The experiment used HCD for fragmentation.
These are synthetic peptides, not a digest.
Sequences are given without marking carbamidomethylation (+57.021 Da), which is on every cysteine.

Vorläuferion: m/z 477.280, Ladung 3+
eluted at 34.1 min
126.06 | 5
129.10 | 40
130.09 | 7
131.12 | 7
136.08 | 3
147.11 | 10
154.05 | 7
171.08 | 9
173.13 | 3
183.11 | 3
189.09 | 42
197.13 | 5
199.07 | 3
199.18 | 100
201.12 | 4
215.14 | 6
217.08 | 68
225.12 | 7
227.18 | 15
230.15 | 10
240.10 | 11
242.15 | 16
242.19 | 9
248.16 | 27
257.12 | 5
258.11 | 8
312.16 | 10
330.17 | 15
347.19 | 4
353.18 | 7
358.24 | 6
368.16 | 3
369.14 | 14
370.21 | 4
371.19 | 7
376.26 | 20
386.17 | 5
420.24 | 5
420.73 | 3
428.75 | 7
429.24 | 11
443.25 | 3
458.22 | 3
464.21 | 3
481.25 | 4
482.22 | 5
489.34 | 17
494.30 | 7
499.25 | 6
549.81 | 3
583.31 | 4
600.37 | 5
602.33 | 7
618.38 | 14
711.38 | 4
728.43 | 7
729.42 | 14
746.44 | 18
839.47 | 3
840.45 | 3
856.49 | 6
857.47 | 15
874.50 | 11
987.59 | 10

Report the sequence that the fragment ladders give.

Precursor m/z 477.280, charge 3+, neutral mass 1428.818 Da.

y series, C-terminal residue first, counted from water plus a proton (19.018):
y1 147.11: +128.09 = K
y2 248.16: +101.05 = T
y3 376.26: +128.10 = K
y4 489.34: +113.08 = L/I
y5 618.38: +129.04 = E
y6 746.44: +128.06 = Q
y7 874.50: +128.06 = Q
y8 987.59: +113.09 = L/I
Taking the last y ion from MH+ leaves 442.24 = an open gap

b ladder as read from the N-terminus, with a proton (1.007) as the base:
b2 227.18: +226.17 = possibly L/I + L/I
b4 443.25: +216.07 = a gap (could be D + T, or E + S, in either order)

Together the steps give [226.17 Da][216.07 Da]LQQELKTK, with each open stretch written as its mass. L is written for L/I.

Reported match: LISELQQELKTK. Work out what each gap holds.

226.17 Da is LI, whose residues add up to 226.168.
216.07 Da is SE, whose residues add up to 216.075.
Peptide mass: 1428.819 Da (calculated).

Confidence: near certain
Matched peaks: y1-H2O at 129.10 | y1-NH3 at 130.09 | y1 at 147.11 | internal-IS-CO at 173.13 | internal-IS-H2O at 183.11 | internal-SE-CO at 189.09 | internal-SE-H2O at 199.07 | a2 at 199.18 | internal-IS at 201.12 | internal-SE at 217.08 | b2 at 227.18 | y2-H2O at 230.15 | internal-QE-H2O at 240.10 | internal-LQ at 242.15 | internal-LK at 242.19 | y2 at 248.16 | internal-QQ at 257.12 | internal-QE at 258.11 | internal-ISE-H2O at 312.16 | internal-ISE at 330.17 | y3-H2O at 358.24 | internal-QQE-H2O at 368.16 | internal-LQQ at 370.21 | y3 at 376.26 | internal-QQE at 386.17 | y7-H2O++ at 428.75 | y7-NH3++ at 429.24 | b4 at 443.25 | internal-SELQ at 458.22 | y4 at 489.34 | y8++ at 494.30 | y9-H2O++ at 549.81 | y5-H2O at 600.37 | y10++ at 602.33 | y5 at 618.38 | y6-H2O at 728.43 | y6-NH3 at 729.42 | y6 at 746.44 | y7-H2O at 856.49 | y7-NH3 at 857.47 | y7 at 874.50 | y8 at 987.59